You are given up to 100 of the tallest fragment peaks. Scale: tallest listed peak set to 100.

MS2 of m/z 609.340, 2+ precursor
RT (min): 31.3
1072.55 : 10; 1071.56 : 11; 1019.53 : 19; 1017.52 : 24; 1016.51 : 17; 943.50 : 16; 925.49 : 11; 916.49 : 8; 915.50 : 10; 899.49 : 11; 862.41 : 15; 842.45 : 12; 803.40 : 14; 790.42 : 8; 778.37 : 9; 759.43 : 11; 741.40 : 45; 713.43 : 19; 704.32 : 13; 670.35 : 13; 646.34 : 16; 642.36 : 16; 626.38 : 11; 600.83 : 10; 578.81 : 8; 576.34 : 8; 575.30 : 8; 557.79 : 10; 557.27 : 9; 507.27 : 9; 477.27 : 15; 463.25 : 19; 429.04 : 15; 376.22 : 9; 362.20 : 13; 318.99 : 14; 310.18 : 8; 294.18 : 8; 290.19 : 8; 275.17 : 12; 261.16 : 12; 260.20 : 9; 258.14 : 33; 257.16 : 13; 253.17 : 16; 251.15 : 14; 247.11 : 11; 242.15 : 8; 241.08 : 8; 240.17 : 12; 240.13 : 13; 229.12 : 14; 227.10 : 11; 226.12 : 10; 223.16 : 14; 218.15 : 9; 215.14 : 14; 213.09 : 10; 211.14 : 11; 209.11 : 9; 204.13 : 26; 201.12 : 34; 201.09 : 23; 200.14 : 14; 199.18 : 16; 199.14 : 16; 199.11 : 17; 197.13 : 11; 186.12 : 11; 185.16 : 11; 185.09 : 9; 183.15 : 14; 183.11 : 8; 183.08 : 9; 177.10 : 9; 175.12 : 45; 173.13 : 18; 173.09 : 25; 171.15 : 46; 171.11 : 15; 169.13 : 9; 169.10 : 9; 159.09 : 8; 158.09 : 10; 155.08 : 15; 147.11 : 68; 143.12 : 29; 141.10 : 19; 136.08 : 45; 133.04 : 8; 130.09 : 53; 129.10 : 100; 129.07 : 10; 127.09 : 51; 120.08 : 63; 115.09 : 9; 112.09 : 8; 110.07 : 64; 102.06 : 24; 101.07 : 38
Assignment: [Carbamidomethyl]-LRIWDTTQK
ID confidence: 0.70
Observed mass: 1216.665 Da
Peak labels: 101.07 -> Imm-Q; 112.09 -> Imm-R-NH3; 129.10 -> y1-H2O; 130.09 -> y1-NH3; 143.12 -> a1; 147.11 -> y1; 159.09 -> Imm-W; 171.11 -> b1; 257.16 -> y2-H2O; 258.14 -> y2-NH3; 275.17 -> y2; 362.20 -> b5-H2O 2+; 376.22 -> y3; 463.25 -> b7-H2O 2+; 477.27 -> y4; 600.83 -> precursor-NH3 2+; 626.38 -> b4; 741.40 -> b5; 778.37 -> y6; 842.45 -> b6; 915.50 -> a7; 925.49 -> b7-H2O; 943.50 -> b7; 1071.56 -> b8

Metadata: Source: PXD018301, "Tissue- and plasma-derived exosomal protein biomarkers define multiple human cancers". Species in the dataset: Homo sapiens and Mus musculus. Conditions of this sample: strain: 4T1 (breast cancer cell line); material: exosomes from cell culture supernatant; extract: sequential ultracentrifugation, tryptic digest. The digest was prepared with trypsin. Ions fragmented via HCD.